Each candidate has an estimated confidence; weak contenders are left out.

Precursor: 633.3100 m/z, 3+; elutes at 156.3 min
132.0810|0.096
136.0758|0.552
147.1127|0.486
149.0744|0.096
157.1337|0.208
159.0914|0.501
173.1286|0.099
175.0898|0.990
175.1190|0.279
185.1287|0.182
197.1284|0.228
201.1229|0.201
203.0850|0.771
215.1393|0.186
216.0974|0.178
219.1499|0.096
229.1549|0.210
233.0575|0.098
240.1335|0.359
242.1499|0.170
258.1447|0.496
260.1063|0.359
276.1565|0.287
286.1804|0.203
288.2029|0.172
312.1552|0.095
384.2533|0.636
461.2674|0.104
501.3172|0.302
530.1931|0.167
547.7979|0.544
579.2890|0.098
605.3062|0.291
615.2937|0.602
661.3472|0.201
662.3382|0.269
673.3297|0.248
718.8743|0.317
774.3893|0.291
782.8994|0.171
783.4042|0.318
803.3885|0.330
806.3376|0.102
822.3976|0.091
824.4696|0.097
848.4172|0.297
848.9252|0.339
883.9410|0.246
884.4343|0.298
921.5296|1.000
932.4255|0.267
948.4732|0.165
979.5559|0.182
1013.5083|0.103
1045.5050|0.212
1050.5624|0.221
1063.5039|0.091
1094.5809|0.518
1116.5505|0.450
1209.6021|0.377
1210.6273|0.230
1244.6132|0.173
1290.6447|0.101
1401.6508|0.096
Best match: MAMQNLN[+0.9840]DRLASYLEK (almost certain)
Chemical formula: C80H132N22O27S2
Calculated mass: 1896.9074 Da
Mass error: +0.4 ppm
Bonds covered: 9 of 15
Protein's organism: Homo sapiens
Measured neutral mass: 1896.908 Da
Residues whose order the peaks leave open: N5-L6, R9-L14
Peak identities: [(147.1127, "y1 +K"), (276.1565, "y2 +E"), (979.5559, "y8"), (1094.5809, "y9 +D"), (547.7979, "y9^2"), (1209.6021, "y10 +N[+0.9840]"), (605.3062, "y10^2"), (718.8743, "y12^2 +NL"), (782.8994, "y13^2 +Q"), (848.4172, "y14^2 +M"), (883.9410, "y15^2 +A"), (203.0850, "b2 +MA"), (258.1447, "y2-18"), (774.3893, "y13-17^2"), (175.0898, "a2"), (136.0758, "immonium Y"), (783.4042, "y13^2 isotope"), (848.9252, "y14^2 isotope")]

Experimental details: This one is from Homo sapiens. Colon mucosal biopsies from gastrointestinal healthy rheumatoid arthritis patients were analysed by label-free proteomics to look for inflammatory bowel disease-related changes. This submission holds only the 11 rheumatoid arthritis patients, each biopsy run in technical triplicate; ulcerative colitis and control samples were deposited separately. Sample details: material: colon mucosa biopsy; clinical group: rheumatoid arthritis, gastrointestinal healthy; method: label-free LC-MS/MS, Q Exactive Plus, positive DDA. Proteolysis was carried out with trypsin. Fragmentation type: HCD.